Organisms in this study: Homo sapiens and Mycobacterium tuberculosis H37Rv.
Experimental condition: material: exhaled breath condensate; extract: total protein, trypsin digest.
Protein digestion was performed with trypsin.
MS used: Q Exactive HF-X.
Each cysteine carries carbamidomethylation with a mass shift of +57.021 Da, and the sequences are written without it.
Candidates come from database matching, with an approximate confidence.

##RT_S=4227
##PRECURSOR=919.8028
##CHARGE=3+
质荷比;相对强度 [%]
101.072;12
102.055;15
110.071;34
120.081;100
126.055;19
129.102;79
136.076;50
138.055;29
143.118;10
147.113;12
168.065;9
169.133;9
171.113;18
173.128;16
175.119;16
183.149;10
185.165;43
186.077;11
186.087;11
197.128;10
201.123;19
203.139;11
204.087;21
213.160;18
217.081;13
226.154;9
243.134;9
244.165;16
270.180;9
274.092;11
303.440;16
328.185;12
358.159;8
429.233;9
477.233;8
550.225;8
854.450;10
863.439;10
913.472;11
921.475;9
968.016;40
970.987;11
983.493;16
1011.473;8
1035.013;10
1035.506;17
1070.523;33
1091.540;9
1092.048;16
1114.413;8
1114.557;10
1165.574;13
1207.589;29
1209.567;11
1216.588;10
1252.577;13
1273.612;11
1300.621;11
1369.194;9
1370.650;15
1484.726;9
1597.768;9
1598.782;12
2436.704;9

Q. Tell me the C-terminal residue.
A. Arginine, written R.

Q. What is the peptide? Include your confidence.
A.
1. LVDTFLEDVKNLYHSEAFSINFR: 0.99

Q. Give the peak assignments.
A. 120.081 (immonium F); 136.076 (immonium Y); 185.165 (a2); 110.071 (immonium H); 1070.523 (y9); 1207.589 (y10); 213.160 (b2); 1035.506 (y17++ 13C); 175.119 (y1); 1092.048 (y18++ 13C); 983.493 (y8); 1370.650 (y11); 102.055 (immonium E); 328.185 (b3); 1598.782 (y13 13C); 863.439 (y14++); 854.450 (y7); 1035.013 (y17++); 1597.768 (y13); 429.233 (b4); 1091.540 (y18++); 477.233 (int. DTFL); 358.159 (int. LED)

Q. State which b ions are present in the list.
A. b2, b3 and b4.

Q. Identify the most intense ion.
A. The m/z 120.081 peak is immonium F, meaning the immonium ion of phenylalanine.